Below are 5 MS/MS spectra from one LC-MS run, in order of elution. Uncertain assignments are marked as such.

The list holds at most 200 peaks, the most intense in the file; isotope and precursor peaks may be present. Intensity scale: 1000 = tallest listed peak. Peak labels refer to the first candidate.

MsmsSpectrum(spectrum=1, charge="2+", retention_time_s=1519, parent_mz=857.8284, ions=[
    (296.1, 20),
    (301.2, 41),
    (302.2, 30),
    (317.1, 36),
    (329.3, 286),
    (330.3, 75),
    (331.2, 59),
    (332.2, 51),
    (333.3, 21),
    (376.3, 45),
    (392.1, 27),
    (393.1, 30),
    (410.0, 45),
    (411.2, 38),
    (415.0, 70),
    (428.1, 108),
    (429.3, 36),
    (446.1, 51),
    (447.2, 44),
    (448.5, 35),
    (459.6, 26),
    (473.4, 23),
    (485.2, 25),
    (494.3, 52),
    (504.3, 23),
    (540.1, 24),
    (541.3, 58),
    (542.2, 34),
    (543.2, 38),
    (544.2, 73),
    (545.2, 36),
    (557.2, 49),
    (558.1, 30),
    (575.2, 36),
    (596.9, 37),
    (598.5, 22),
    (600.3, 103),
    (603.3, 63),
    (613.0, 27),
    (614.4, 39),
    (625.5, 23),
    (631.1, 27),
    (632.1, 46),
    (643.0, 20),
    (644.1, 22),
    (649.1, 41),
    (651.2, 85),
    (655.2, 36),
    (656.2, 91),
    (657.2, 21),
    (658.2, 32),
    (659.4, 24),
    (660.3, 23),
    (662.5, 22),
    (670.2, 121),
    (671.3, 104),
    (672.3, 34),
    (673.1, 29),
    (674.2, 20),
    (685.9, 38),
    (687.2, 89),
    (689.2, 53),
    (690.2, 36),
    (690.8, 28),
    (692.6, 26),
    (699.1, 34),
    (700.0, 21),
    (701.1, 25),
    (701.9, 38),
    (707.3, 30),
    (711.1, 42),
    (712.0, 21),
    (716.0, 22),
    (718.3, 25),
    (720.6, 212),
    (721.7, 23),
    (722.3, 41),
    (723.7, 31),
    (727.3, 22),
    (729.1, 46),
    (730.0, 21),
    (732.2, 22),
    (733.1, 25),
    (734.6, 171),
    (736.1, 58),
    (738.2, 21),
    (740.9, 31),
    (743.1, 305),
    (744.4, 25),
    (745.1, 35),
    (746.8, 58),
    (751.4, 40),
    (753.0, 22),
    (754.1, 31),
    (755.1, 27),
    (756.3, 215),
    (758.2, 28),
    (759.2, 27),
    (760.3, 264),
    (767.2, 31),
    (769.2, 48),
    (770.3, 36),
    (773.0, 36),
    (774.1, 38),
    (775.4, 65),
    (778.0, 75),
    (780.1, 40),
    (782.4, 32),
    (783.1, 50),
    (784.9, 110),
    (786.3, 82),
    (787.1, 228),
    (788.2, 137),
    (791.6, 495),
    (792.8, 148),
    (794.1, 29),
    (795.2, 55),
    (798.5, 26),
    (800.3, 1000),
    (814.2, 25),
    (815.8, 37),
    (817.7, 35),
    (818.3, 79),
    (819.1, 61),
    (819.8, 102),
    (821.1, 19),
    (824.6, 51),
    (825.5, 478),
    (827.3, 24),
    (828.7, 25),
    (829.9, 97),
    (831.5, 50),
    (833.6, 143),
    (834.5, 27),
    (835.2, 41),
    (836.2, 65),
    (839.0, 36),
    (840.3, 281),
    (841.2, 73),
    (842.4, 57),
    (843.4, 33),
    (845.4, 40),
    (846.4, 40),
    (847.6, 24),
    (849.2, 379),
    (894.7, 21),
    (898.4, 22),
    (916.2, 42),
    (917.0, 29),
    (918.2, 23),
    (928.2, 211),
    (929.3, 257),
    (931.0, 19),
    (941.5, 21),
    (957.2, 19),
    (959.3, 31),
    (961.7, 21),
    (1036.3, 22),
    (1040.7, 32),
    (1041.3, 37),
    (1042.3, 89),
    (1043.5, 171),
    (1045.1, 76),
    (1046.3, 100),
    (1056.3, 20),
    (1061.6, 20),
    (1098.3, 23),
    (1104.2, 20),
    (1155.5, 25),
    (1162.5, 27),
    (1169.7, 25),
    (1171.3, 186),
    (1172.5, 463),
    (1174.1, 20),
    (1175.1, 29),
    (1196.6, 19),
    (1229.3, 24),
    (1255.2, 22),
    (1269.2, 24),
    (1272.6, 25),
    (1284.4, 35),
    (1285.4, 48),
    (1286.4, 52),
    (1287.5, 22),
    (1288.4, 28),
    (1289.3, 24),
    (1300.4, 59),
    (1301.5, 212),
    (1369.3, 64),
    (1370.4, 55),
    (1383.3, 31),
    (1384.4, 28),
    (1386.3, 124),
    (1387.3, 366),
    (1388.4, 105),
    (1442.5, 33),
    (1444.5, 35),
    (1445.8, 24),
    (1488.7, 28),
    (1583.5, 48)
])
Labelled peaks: y(3) (415.0), y(5) (673.1), y(6) (787.1), y(7) (916.2), y(8) (1045.1), y(11) (1386.3), b(1) (329.3), b(3) (541.3), b(4) (670.2), b(6) (928.2), b(7) (1042.3), b(8) (1171.3), b(9) (1300.4), y(6)-98 (689.2), y(11)-98 (1288.4), y(6) isotope (788.2), y(7) isotope (917.0)
Match: (+229.16)-VPDEEENEES(+79.97)DN [secure]

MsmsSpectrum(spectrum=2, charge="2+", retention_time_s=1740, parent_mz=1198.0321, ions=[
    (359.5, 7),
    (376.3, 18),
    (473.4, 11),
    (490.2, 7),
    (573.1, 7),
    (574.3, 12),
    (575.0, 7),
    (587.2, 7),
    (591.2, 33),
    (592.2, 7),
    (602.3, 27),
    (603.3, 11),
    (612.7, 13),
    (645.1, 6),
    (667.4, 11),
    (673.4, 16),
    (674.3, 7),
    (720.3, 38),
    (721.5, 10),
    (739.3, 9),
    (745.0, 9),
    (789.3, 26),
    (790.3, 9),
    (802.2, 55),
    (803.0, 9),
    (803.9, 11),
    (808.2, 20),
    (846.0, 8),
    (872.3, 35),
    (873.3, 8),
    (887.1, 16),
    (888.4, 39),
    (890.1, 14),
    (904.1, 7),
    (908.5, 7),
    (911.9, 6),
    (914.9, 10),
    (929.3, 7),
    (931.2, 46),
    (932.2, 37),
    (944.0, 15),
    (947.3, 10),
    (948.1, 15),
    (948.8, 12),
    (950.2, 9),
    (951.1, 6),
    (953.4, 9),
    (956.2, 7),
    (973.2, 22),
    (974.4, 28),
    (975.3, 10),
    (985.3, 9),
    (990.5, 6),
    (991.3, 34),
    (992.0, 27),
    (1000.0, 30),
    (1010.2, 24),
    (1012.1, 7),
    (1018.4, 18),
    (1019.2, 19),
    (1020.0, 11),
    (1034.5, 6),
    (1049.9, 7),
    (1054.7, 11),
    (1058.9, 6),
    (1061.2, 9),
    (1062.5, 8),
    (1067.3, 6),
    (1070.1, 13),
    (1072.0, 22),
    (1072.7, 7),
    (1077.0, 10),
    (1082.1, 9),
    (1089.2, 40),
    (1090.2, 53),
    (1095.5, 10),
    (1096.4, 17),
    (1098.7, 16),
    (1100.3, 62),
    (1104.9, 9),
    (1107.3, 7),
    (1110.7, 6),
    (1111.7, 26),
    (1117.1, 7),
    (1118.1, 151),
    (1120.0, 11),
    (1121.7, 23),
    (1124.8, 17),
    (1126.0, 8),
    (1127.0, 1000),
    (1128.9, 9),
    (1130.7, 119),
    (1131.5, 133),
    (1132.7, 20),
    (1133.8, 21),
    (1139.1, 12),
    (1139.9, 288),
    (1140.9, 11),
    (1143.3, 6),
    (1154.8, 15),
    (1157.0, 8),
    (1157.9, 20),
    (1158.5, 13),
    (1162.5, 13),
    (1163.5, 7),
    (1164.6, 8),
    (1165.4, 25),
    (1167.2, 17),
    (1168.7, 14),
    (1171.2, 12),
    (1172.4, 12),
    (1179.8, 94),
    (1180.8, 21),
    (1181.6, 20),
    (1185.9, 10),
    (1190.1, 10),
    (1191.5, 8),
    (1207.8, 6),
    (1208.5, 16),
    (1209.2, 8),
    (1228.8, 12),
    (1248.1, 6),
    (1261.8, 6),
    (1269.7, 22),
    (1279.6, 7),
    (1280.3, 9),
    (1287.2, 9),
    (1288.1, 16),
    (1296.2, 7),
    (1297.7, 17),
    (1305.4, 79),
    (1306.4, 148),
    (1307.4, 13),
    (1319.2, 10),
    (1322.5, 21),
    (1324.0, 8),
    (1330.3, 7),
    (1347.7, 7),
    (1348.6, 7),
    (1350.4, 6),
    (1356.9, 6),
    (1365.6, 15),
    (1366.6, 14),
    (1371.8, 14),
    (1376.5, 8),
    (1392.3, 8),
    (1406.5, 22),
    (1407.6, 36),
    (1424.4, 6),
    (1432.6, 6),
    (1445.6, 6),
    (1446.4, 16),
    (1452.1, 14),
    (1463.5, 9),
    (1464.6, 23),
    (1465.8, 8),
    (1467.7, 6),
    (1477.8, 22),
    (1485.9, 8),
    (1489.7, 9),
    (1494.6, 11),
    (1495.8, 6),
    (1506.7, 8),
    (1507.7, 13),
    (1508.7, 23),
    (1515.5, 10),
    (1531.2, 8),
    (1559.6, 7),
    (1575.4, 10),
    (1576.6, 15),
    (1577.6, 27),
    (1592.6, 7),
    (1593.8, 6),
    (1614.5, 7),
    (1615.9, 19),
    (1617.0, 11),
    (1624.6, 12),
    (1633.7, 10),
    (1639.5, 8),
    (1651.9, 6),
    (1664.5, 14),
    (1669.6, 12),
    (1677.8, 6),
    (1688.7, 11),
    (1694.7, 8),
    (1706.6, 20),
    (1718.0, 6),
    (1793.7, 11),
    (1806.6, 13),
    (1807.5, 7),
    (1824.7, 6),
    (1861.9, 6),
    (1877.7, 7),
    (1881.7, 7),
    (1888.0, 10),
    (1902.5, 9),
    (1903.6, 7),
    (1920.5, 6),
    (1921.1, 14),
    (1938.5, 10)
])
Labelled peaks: y(3) (591.2), y(4) (720.3), b(4) (602.3), b(6) (802.2), b(7) (931.2), b(12) (1406.5), y(5)-98 (789.3), y(7)-98 (991.3), y(3) isotope (592.2), b(4) isotope (603.3), y(4) isotope (721.5), y(5)-98 isotope (790.3), b(6) isotope (803.0)
Match: (+229.16)-EGGEAEESATDTTS(+79.97)ETNK(+229.16) isolated at M+1 [favoured]; or (+229.16)-EGGEAEESATDTTS(+79.97)ETN(+0.98)K(+229.16) [outside chance]
The 1 Da shift has two readings: isotope or deamidation.

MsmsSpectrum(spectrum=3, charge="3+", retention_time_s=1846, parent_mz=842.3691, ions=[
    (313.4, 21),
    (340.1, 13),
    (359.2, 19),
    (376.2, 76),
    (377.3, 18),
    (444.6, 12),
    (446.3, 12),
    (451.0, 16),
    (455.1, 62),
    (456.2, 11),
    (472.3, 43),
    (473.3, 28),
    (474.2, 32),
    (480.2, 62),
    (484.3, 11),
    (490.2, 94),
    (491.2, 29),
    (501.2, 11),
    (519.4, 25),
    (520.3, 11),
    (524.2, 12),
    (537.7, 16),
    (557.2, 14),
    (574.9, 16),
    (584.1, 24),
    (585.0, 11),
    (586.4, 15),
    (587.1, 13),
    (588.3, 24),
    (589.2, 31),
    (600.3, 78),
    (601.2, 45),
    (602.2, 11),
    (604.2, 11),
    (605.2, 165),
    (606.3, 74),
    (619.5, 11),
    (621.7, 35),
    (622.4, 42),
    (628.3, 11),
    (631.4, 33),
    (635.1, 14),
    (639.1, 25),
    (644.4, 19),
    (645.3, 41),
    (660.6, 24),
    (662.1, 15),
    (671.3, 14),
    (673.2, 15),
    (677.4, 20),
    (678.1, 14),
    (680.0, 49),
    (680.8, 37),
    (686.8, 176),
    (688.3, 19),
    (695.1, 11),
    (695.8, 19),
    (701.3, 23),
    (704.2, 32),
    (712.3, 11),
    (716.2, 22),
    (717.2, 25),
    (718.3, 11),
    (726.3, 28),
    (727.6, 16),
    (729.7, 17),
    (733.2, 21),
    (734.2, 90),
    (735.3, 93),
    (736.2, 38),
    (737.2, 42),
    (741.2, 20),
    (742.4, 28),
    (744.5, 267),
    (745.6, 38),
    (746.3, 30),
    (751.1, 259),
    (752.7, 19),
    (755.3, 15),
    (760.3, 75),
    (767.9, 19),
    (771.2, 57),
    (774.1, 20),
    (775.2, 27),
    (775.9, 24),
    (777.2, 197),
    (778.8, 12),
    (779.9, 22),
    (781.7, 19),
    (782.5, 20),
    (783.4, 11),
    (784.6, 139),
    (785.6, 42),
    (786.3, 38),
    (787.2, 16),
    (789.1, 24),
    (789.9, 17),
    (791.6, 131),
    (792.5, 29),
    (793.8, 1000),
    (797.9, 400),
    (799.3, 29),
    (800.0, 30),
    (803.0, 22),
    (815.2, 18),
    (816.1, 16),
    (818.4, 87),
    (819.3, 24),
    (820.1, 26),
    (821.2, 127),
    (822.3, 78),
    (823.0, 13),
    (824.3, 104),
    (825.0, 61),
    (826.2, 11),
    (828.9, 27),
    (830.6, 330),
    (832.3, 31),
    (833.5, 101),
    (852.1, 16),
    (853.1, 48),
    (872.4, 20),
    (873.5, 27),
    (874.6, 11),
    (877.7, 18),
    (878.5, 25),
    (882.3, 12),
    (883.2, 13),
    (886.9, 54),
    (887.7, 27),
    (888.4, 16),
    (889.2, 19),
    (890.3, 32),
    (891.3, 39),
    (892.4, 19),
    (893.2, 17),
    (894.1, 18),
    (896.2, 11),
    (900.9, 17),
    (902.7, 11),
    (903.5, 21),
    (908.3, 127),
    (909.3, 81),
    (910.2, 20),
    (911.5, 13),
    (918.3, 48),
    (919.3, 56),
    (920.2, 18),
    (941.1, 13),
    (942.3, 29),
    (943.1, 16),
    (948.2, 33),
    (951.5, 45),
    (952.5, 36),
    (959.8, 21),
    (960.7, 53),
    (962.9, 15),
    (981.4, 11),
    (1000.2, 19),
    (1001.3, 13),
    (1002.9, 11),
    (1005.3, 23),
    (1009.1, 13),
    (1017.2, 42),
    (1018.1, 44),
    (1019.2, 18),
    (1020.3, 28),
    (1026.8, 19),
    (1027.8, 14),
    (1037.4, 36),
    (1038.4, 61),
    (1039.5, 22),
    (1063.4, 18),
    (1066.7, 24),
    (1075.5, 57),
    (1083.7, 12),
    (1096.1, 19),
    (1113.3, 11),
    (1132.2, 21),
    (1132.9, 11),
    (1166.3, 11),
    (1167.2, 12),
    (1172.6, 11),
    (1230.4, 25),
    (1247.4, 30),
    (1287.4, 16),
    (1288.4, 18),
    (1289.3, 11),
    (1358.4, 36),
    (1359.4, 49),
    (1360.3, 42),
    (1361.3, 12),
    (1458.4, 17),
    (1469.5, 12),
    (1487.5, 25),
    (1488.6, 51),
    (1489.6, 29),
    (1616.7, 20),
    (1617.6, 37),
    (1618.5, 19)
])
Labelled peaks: y(1) (376.2), y(2) (490.2), y(3) (605.2), y(4) (734.2), y(5) (821.2), y(6) (908.3), y(7) (1037.4), y(15)^2+ (919.3), b(3) (600.3), b(7) (918.3), b(8) (1005.3), b(11) (1358.4), b(12) (1487.5), b(12)^2+ (744.5), y(4)-17 (717.2), y(11)-18^2+ (751.1), b(5)-18 (726.3), b(12)-18^2+ (735.3), y(1) isotope (377.3), y(2) isotope (491.2), y(3) isotope (606.3), y(4)-17 isotope (718.3), y(5) isotope (822.3), y(6) isotope (909.3)
Match: (+229.16)-EIQSGSSSS(+79.97)DAEESSEDNK(+229.16) isolated at M+1 [uncertain]; or (+229.16)-EIQSGSSS(+79.97)SDAEESSEDNK(+229.16) isolated at M+1 [outside chance]; or (+229.16)-EIQSGSS(+79.97)SSDAEESSEDNK(+229.16) isolated at M+1 [outside chance]; or (+229.16)-EIQS(+79.97)GSSSSDAEESSEDNK(+229.16) isolated at M+1 [outside chance]
The fragments leave the site open.

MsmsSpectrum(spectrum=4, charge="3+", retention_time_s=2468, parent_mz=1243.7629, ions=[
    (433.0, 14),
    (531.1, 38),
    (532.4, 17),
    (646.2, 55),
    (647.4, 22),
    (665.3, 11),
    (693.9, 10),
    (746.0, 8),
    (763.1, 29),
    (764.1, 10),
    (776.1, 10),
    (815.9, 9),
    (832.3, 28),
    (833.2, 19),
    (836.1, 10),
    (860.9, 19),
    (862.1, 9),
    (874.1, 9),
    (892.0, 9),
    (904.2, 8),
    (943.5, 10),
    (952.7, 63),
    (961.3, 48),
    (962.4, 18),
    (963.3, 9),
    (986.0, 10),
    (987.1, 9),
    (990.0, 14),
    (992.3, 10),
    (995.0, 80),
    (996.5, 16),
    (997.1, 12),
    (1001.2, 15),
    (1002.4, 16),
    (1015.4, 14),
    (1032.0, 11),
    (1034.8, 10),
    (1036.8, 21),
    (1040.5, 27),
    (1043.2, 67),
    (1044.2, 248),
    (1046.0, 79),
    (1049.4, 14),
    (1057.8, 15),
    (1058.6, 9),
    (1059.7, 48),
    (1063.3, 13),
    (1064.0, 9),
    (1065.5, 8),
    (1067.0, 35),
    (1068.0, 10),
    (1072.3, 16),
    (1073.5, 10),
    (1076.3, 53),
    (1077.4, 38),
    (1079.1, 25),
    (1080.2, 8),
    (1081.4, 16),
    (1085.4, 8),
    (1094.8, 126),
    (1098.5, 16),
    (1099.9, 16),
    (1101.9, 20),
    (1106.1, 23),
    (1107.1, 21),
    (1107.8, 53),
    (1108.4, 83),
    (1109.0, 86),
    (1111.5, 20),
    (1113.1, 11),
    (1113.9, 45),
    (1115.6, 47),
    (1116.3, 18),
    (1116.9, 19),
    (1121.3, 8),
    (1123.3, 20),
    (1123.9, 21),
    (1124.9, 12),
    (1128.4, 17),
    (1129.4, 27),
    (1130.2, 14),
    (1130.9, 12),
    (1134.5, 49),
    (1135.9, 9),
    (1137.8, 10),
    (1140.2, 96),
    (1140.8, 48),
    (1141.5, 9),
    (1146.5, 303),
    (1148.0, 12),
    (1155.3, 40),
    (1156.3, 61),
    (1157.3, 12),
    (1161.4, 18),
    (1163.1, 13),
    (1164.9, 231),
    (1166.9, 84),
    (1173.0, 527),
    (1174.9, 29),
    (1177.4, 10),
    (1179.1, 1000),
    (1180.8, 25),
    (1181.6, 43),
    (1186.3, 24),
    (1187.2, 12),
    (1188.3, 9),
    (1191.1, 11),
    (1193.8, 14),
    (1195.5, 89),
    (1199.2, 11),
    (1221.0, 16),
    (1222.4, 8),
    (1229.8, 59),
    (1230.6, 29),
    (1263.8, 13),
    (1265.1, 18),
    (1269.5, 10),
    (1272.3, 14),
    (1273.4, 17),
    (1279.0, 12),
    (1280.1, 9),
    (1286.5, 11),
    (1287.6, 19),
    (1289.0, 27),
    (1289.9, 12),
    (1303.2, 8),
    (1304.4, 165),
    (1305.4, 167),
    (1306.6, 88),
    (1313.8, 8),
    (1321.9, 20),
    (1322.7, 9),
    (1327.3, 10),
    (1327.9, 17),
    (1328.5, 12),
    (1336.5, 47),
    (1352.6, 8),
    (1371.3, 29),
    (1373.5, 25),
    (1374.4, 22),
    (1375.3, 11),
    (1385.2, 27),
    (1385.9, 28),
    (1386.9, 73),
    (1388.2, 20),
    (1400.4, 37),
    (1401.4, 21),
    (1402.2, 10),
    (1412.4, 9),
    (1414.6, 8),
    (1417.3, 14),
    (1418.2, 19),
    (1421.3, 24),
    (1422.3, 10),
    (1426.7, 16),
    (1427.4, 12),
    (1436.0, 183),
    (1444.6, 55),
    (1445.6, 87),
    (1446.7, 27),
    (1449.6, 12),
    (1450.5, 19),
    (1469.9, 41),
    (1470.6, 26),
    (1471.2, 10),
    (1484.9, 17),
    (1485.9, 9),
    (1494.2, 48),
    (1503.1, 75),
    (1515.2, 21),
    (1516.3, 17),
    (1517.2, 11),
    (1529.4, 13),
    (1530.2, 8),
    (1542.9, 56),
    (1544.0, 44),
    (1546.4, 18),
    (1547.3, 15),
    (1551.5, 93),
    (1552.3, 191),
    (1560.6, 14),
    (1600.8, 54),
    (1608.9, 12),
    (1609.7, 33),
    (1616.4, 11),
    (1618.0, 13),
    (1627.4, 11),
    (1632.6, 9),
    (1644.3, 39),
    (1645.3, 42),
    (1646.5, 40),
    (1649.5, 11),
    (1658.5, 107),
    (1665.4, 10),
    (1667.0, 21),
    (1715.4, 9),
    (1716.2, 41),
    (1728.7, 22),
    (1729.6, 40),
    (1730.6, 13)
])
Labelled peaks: y(4) (531.1), y(11) (1515.2), y(12) (1644.3), y(15)^2+ (1094.8), b(4) (646.2), b(6) (832.3), b(7) (961.3), b(14) (1728.7), b(16)^2+ (1108.4), y(6)-98 (763.1), b(11)-98 (1373.5), b(12)-98 (1444.6), b(17)-98^2+ (1123.3), b(18)-98^2+ (1180.8), b(22)-98^2+ (1469.9), b(23)-98^2+ or y(24)-98^2+ (1551.5), b(4) isotope (647.4), y(6)-98 isotope (764.1), b(6) isotope (833.2), b(7) isotope (962.4), b(11)-98 isotope (1374.4), y(11) isotope (1516.3), y(12) isotope (1645.3)
Match: (+229.16)-ATEDGEEDEVS(+79.97)AGEK(+229.16)EQDS(+79.97)DES(+79.97)YDDS(+79.97)D [favoured]; or (+229.16)-ATEDGEEDEVS(+79.97)AGEK(+229.16)EQDS(+79.97)DES(+79.97)Y(+79.97)DDSD [outside chance]; or (+229.16)-ATEDGEEDEVS(+79.97)AGEK(+229.16)EQDS(+79.97)DESY(+79.97)DDS(+79.97)D [outside chance]
The fragments leave the site open.

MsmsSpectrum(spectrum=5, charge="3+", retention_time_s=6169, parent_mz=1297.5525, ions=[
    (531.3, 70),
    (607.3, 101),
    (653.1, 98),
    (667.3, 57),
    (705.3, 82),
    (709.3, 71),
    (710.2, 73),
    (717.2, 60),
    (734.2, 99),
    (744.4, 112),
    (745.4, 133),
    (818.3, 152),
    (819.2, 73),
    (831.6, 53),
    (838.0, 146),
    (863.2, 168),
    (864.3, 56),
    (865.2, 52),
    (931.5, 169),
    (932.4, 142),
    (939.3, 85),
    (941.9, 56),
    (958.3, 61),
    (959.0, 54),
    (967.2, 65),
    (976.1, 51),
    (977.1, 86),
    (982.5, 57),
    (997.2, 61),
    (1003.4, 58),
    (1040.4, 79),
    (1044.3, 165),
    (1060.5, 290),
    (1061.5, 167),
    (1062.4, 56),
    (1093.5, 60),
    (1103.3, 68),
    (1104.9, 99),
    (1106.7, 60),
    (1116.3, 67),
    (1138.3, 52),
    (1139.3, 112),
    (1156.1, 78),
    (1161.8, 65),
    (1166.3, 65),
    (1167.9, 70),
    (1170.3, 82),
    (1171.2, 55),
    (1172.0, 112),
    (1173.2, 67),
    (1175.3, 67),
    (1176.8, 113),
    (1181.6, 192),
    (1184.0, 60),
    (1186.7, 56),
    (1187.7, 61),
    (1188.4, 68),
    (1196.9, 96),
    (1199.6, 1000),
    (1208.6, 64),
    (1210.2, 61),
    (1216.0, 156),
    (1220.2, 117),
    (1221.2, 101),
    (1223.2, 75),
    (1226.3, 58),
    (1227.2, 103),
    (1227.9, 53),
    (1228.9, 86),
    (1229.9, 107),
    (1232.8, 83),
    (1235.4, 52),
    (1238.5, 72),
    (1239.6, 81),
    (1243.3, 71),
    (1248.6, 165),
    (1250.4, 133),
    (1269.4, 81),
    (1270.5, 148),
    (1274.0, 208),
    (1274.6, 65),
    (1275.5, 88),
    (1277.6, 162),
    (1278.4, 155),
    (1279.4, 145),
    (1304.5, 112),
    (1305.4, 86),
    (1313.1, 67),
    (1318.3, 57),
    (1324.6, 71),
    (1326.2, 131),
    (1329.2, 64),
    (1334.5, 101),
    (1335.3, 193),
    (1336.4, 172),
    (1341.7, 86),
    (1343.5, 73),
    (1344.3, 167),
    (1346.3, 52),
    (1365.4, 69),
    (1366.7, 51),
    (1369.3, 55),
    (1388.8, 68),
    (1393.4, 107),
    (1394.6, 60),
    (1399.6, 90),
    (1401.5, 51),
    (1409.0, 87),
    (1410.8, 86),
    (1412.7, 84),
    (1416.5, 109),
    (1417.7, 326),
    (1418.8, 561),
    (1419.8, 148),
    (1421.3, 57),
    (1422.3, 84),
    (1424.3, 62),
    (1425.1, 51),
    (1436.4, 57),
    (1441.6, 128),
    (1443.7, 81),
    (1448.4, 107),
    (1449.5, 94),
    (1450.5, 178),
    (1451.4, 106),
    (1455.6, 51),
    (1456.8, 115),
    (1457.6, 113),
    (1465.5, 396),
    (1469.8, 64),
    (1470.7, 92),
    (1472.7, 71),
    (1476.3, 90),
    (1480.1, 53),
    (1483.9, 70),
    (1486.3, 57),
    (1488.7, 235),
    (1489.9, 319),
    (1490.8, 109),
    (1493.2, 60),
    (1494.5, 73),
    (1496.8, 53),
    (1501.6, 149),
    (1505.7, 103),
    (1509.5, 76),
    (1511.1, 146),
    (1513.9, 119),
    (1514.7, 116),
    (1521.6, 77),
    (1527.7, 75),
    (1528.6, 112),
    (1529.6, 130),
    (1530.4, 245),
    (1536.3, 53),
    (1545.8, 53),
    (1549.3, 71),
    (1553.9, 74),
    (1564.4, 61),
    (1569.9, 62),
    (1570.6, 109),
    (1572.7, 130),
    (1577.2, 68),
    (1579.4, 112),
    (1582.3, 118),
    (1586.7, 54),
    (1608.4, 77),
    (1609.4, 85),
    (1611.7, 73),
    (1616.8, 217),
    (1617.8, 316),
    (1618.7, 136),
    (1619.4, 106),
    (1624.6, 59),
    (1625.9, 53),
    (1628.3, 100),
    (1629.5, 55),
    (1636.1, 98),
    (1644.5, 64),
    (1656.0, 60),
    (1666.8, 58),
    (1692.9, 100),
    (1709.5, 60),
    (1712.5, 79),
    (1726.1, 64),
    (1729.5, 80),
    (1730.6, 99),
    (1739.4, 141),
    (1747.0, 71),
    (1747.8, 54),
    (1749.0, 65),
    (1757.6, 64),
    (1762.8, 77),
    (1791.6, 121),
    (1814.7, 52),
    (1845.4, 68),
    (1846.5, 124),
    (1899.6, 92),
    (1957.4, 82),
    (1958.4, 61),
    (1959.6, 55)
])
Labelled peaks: y(6) (734.2), y(7) (863.2), y(12) (1334.5), y(13) (1449.5), y(15) (1729.5), b(3) (531.3), b(5) (705.3), b(6) (818.3), b(7) (931.5), b(8) (1060.5), b(10) (1304.5), b(11) (1417.7), b(12) (1488.7), b(13) (1616.8), b(23)^2+ (1335.3), b(26)^2+ (1513.9), y(6)-17 (717.2), y(8)-18 (958.3), y(15)-17 (1712.5), b(12)-18 (1470.7), b(23)-18^2+ (1326.2), b(6) isotope (819.2), y(7) isotope (864.3), b(8) isotope (1061.5), b(10) isotope (1305.4), y(15) isotope (1730.6)
Match: (+229.16)-TAESSLLEDEIAQGEELDS(+79.97)LDGGDEIENNENDE isolated at M+2 [uncertain]; or (+229.16)-TAESSLLEDEIAQ(+0.98)GEELDS(+79.97)LDGGDEIENNENDE isolated at M+1 [outside chance]
The 1 Da shift has two readings: isotope or deamidation.

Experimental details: The sample analysed here came from Homo sapiens. The study examines how short (3 h) amino acid withdrawal remodels the phosphoproteome of cytosolic and nuclear fractions of HEK293T cells. Fractionated samples from fed and starved cells were combined by TMT labelling, enriched for phosphopeptides and split into high-pH fractions. Conditions of this sample: strain: HEK293T; material: cells; extract: phosphopeptide enrichment (Fe-NTA); fraction: 1. Digestion was done with trypsin. Fragmentation was carried out by CID, with Orbitrap Fusion Lumos as the instrument. Fragment masses are of low resolution, good to about 0.5 m/z.